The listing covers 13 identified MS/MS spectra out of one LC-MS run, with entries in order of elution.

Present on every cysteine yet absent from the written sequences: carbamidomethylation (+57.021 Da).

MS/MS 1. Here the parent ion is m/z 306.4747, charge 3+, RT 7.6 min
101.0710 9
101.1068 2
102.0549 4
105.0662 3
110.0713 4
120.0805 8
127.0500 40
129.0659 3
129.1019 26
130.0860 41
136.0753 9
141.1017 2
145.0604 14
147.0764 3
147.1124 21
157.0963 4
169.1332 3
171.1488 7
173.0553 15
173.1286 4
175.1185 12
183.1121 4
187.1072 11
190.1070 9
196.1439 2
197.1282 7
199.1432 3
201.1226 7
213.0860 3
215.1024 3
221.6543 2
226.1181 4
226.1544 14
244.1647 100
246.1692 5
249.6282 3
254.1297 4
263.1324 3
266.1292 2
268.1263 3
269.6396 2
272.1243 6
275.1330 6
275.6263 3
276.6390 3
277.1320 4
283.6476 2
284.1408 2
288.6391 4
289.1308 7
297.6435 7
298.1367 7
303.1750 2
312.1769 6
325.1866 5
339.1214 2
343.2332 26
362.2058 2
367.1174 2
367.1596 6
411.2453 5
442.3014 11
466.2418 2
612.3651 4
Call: YDTPEHR
Confidence in the match: probable
Error: -1.8 ppm
Labelled peaks: [(102.05, "immonium E"), (110.07, "immonium H"), (136.08, "immonium Y"), (175.12, "y1"), (269.64, "y4 2+"), (312.18, "y2")]

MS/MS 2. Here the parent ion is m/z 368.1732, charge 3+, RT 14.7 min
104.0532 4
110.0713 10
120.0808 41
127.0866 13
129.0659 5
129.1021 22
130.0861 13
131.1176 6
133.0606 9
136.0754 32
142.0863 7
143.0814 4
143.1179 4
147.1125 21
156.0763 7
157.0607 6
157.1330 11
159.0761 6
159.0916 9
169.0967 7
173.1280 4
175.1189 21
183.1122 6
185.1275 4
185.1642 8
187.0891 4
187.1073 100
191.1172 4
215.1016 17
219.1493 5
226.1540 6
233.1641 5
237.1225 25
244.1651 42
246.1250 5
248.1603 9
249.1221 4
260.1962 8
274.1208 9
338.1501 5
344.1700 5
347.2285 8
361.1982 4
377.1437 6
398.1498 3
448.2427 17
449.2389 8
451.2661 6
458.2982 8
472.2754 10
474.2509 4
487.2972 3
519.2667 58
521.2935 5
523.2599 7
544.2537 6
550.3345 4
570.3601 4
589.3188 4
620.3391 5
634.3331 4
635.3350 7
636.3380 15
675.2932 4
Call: DQALMHEMK
Confidence in the match: probable
Error: +2.8 ppm
Labelled peaks: [(104.05, "immonium M"), (110.07, "immonium H"), (129.10, "y1-H2O"), (130.09, "y1-NH3"), (147.11, "y1"), (338.15, "y5 2+"), (544.25, "y4"), (675.29, "y5")]

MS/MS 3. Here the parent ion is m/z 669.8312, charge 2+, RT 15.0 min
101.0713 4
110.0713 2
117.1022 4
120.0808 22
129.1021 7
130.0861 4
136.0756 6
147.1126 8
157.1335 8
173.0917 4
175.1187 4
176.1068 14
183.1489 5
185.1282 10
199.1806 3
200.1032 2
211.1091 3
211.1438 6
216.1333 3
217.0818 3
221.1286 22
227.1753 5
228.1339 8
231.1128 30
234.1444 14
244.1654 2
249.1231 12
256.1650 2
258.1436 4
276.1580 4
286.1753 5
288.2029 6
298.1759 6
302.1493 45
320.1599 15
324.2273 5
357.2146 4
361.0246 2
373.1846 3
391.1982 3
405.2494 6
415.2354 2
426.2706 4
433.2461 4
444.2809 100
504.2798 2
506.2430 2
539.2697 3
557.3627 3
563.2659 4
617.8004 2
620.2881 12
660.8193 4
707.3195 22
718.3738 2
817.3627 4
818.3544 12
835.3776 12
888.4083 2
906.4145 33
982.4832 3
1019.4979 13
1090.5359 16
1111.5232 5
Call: VQETYQSDLGAK
Confidence in the match: probable
Error: +1.1 ppm
Labelled peaks: [(101.07, "immonium Q"), (129.10, "y1-H2O"), (130.09, "y1-NH3"), (136.08, "immonium Y"), (147.11, "y1"), (211.11, "b2-NH3"), (228.13, "b2"), (258.14, "y3-NH3"), (660.82, "parent-H2O 2+"), (718.37, "y7"), (982.48, "y9"), (1111.52, "y10")]

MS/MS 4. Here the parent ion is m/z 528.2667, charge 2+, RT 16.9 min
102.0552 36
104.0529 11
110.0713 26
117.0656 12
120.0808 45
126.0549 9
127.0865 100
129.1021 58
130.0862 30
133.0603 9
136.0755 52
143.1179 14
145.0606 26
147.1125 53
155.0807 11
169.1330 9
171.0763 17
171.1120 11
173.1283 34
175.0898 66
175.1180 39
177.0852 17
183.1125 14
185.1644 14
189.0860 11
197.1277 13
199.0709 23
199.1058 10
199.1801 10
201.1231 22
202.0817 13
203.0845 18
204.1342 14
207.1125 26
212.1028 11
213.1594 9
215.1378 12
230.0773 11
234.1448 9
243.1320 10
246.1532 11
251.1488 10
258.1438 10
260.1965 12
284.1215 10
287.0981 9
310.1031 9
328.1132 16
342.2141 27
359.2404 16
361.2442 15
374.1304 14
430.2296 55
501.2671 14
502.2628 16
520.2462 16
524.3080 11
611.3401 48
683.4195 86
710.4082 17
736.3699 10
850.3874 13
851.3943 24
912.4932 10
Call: ESEVSYTIK
Confidence in the match: confident
Error: +0.6 ppm
Labelled peaks: [(102.06, "a1"), (129.10, "y1-H2O"), (130.09, "y1-NH3"), (136.08, "immonium Y"), (147.11, "y1"), (189.09, "a2"), (199.07, "b2-H2O"), (260.20, "y2"), (328.11, "b3-H2O"), (361.24, "y3"), (524.31, "y4"), (611.34, "y5"), (710.41, "y6")]

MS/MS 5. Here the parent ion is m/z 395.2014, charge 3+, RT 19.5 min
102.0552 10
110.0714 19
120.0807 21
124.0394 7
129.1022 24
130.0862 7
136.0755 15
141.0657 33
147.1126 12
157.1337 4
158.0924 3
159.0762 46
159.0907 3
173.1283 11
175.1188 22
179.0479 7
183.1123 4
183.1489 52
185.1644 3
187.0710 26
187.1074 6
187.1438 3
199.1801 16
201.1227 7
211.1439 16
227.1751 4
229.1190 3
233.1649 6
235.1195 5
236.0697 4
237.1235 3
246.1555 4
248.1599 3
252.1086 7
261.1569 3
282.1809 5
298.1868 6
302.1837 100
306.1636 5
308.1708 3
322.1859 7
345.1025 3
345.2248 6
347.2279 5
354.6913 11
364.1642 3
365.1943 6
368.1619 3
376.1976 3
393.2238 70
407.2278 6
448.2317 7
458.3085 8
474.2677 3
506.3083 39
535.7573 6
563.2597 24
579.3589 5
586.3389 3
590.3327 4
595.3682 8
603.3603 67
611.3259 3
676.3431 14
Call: LDDNMHLVAR
Confidence in the match: probable
Error: +0.7 ppm
Labelled peaks: [(110.07, "immonium H"), (158.09, "y1-NH3"), (175.12, "y1"), (201.12, "a2"), (229.12, "b2"), (246.16, "y2"), (298.19, "y5 2+"), (345.22, "y3"), (458.31, "y4"), (535.76, "y9 2+"), (595.37, "y5")]

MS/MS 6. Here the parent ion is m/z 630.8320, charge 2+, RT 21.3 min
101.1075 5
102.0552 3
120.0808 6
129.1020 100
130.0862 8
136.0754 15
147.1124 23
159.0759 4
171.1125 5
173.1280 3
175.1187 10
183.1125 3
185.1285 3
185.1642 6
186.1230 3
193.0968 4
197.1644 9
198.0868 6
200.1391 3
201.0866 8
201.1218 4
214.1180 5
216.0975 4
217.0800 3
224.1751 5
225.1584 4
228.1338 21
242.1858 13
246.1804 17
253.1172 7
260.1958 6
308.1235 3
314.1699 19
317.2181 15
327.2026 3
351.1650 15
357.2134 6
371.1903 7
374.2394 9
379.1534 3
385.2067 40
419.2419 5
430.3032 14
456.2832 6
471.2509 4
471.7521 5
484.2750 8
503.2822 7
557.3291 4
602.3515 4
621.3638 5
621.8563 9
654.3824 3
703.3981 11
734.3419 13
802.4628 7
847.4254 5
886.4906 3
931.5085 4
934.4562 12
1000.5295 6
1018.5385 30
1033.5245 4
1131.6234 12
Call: INVSIGQDATSR
Confidence in the match: probable
Error: +2.0 ppm
Labelled peaks: [(175.12, "y1"), (200.14, "a2"), (228.13, "b2"), (327.20, "b3"), (734.34, "y7"), (847.43, "y8"), (934.46, "y9"), (1033.52, "y10")]
Further peaks fit a co-eluting peptide: KLSEVTVENLK/2 at m/z 630.36, with y1 147.11, b2 242.19, y2 260.20, y3 374.24, y4 503.28, b5 557.33, y5 602.35, y6 703.40, y7 802.46, b8 886.49, y8 931.51, b9 1000.53, y9 1018.54, y10 1131.62

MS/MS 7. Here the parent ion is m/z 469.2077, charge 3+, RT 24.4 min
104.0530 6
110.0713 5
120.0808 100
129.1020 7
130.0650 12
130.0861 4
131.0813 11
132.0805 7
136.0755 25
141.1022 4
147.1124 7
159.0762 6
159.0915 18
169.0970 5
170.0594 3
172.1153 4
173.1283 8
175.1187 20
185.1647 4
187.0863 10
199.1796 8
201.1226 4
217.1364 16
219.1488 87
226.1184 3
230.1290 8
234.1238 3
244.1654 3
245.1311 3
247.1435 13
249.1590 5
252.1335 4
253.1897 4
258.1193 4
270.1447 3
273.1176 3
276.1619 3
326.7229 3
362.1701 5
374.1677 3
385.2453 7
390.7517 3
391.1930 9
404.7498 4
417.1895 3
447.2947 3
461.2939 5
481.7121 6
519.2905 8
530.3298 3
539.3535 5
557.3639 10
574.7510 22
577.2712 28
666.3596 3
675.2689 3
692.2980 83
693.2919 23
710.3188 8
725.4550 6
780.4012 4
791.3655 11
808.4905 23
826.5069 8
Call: AWWEEDEERR
Confidence in the match: probable
Error: -3.2 ppm
Labelled peaks: [(159.09, "immonium W"), (175.12, "y1"), (230.13, "a2"), (417.19, "y6 2+"), (481.71, "y7 2+"), (574.75, "y8 2+")]

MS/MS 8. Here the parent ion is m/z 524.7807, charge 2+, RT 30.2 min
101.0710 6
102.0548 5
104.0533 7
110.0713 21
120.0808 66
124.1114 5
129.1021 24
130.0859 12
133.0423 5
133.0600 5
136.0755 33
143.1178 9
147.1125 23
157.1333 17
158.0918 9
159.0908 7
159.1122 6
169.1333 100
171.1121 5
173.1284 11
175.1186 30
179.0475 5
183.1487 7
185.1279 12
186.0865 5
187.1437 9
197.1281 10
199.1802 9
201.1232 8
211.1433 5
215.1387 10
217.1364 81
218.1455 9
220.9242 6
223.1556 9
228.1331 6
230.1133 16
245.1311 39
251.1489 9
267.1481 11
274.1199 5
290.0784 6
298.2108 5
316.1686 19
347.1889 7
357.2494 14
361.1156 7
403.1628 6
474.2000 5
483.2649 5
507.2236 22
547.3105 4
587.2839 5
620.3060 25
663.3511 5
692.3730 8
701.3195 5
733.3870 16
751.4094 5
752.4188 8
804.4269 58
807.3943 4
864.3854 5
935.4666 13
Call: LMAIICEAK
Confidence in the match: confident
Error: +1.1 ppm; From protein: Protein KINESIN LIGHT CHAIN-RELATED 1 (KLCR1, O81629)
Labelled peaks: [(102.05, "immonium E"), (104.05, "immonium M"), (129.10, "y1-H2O"), (130.09, "y1-NH3"), (133.04, "immonium C(cam)"), (147.11, "y1"), (201.12, "y2-NH3"), (217.14, "a2"), (245.13, "b2"), (298.21, "int(AII)"), (316.17, "b3"), (347.19, "y3"), (361.12, "int(CEA)"), (403.16, "int(ICE)"), (474.20, "int(ICEA)"), (507.22, "y4"), (620.31, "y5"), (733.39, "y6"), (804.43, "y7"), (935.47, "y8")]

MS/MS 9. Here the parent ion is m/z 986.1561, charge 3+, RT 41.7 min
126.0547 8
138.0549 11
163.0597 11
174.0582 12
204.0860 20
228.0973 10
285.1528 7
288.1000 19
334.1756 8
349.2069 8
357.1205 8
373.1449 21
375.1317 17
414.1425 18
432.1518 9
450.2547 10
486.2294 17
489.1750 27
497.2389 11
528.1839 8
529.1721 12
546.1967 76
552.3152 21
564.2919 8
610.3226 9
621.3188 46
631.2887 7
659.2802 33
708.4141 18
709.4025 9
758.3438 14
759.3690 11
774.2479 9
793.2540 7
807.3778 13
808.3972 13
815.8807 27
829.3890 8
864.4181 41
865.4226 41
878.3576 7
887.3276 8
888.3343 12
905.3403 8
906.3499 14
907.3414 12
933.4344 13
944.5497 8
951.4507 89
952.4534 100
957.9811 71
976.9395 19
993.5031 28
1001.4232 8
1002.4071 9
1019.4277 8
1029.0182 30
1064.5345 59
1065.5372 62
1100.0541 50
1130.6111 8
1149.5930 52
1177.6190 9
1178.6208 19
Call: [Acetyl]-MNSGGGIVAAAAPSSGGGNVEWHVRPPNPK
Confidence in the match: confident
Error: +1.9 ppm
Labelled peaks: [(174.06, "b1"), (285.15, "int(GGGI)"), (288.10, "b2"), (357.12, "b3-H2O"), (375.13, "b3"), (414.14, "b4-H2O"), (432.15, "b4"), (489.18, "b5"), (528.18, "b6-H2O"), (529.17, "b6-NH3"), (546.20, "b6"), (552.32, "y5"), (631.29, "a7"), (659.28, "b7"), (708.41, "y6"), (758.34, "b8"), (829.39, "b9"), (944.55, "y8"), (957.98, "y18 2+"), (993.50, "y19 2+"), (1029.02, "y20 2+"), (1064.53, "y21 2+"), (1100.05, "y22 2+"), (1130.61, "y9"), (1149.59, "y23 2+")]

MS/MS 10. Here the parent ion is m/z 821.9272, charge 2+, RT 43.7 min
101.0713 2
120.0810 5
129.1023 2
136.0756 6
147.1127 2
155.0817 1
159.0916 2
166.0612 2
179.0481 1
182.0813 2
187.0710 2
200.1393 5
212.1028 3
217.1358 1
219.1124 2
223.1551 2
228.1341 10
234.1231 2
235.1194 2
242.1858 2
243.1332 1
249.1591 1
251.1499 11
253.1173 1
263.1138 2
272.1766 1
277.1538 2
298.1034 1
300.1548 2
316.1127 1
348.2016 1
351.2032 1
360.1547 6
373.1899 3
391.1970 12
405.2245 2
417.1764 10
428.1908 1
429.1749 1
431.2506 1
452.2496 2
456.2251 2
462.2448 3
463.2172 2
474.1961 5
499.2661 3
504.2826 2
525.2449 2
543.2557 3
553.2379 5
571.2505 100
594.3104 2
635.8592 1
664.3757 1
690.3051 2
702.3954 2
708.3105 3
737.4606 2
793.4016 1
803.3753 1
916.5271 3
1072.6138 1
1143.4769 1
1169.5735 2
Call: [Acetyl]-GSEGPTGVTIHITGFK
Confidence in the match: probable
Error: +2.2 ppm
Labelled peaks: [(120.08, "immonium F"), (129.10, "y1-H2O"), (147.11, "y1"), (187.07, "b2"), (277.15, "y2-NH3"), (298.10, "b3-H2O"), (316.11, "b3"), (351.20, "y3"), (452.25, "y4"), (635.86, "y12 2+"), (664.38, "y13 2+"), (702.40, "y6"), (916.53, "y8"), (1072.61, "y10")]

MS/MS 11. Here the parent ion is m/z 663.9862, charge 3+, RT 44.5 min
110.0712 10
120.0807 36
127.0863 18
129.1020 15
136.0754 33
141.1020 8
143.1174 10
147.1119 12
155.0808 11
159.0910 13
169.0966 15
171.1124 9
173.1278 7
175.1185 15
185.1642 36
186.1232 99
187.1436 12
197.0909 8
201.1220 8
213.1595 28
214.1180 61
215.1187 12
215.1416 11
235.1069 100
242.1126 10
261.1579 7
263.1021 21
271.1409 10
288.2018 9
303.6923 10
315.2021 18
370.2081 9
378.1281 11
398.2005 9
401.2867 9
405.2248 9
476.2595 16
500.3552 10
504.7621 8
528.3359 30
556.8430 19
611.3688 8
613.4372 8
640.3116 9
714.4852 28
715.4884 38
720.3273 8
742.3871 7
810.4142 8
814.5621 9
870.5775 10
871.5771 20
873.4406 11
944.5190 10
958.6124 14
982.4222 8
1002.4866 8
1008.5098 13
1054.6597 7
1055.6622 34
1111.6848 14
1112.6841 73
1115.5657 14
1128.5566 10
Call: DFDEPGHLAPTGLFM[Oxidation]AGAK
Confidence in the match: probable
Error: +3.3 ppm
Labelled peaks: [(110.07, "immonium H"), (120.08, "immonium F"), (129.10, "y1-H2O"), (147.11, "y1"), (201.12, "y2-NH3"), (235.11, "a2"), (263.10, "b2"), (378.13, "b3"), (405.22, "int(PGHL)"), (476.26, "int(PGHLA)"), (504.76, "y10 2+"), (640.31, "y6"), (742.39, "y15 2+"), (810.41, "y8"), (944.52, "y10-CH4SO"), (982.42, "b9"), (1008.51, "y10")]
Further peaks fit a co-eluting peptide: LVLEDGSIWPAK/2 at m/z 664.37, with b2 213.16, y3 315.20, y8 873.44, y9 1002.49, y10 1115.57

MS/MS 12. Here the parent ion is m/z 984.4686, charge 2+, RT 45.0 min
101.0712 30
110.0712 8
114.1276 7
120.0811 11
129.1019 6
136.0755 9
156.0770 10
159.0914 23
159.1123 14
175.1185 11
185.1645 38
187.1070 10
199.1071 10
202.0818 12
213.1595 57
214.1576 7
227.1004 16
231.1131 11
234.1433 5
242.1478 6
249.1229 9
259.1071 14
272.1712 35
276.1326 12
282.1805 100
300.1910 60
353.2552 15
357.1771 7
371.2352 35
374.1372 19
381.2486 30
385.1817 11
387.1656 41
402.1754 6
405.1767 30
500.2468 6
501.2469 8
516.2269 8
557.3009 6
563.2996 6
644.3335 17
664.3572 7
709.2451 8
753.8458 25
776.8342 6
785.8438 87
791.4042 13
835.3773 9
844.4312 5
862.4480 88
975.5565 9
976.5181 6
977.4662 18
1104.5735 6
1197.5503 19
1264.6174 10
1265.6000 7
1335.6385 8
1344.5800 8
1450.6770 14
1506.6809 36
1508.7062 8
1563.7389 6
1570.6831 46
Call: EFQIDACEIPTTTDLSK
Confidence in the match: confident
Error: +1.7 ppm
Labelled peaks: [(101.07, "immonium Q"), (120.08, "immonium F"), (129.10, "y1-H2O"), (234.14, "y2"), (249.12, "a2"), (259.11, "b2-H2O"), (357.18, "int(QID)"), (387.17, "b3-H2O"), (405.18, "b3"), (500.25, "b4-H2O"), (516.23, "int(PTTTD)"), (563.30, "y5"), (664.36, "y6"), (844.43, "y8-H2O"), (862.45, "y8"), (1104.57, "y10"), (1264.62, "y11"), (1335.64, "y12"), (1450.68, "y13"), (1506.68, "b13"), (1563.74, "y14")]

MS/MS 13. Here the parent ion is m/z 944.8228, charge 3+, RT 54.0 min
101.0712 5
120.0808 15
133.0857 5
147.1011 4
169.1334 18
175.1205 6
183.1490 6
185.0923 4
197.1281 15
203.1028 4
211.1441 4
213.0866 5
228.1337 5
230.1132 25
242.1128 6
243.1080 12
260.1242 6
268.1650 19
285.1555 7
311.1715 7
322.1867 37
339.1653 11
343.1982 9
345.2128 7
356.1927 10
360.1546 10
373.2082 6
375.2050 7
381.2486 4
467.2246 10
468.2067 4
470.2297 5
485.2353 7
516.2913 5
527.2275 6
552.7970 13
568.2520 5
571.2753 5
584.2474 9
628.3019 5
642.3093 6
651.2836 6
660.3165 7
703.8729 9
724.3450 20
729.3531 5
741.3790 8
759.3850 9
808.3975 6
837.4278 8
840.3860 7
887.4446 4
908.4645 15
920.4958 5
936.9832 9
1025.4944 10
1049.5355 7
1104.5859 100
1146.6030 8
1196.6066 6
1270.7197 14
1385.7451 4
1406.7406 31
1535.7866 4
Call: TTGLTDAVQTGTGQLNGIPVALGVMDFR
Confidence in the match: probable
Error: -0.8 ppm; From protein: Acetyl-coenzyme A carboxylase carboxyl transferase subunit beta, chloroplastic (accD, P56765)
Labelled peaks: [(101.07, "immonium Q"), (120.08, "immonium F"), (169.13, "int(PV-CO)"), (175.12, "y1"), (183.15, "int(IP-CO)"), (185.09, "b2-H2O"), (197.13, "int(PV)"), (203.10, "b2"), (211.14, "int(IP)"), (228.13, "int(VQ)"), (230.11, "int(QT)"), (242.11, "b3-H2O"), (260.12, "b3"), (268.17, "int(GIP)"), (285.16, "int(LNG)"), (322.19, "y2"), (345.21, "a4"), (356.19, "int(QLN)"), (373.21, "b4"), (381.25, "int(IPVA)"), (552.80, "y10 2+"), (568.25, "y4"), (571.28, "b6-H2O"), (642.31, "b7-H2O"), (660.32, "b7"), (724.35, "y6"), (741.38, "b8-H2O"), (759.39, "b8"), (837.43, "y7"), (887.44, "b9"), (908.46, "y8"), (1104.59, "y10")]

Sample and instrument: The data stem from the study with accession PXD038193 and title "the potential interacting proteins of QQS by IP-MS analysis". The sample was taken from Arabidopsis thaliana. Conditions of this sample: material: anthers; time: flower stage 12-15; genotype: QQS overexpression (35S:QQS-Flag); extract: anti-FLAG immunoprecipitation. Digestion of the proteins employed trypsin. Spectra were recorded on LTQ using HCD fragmentation.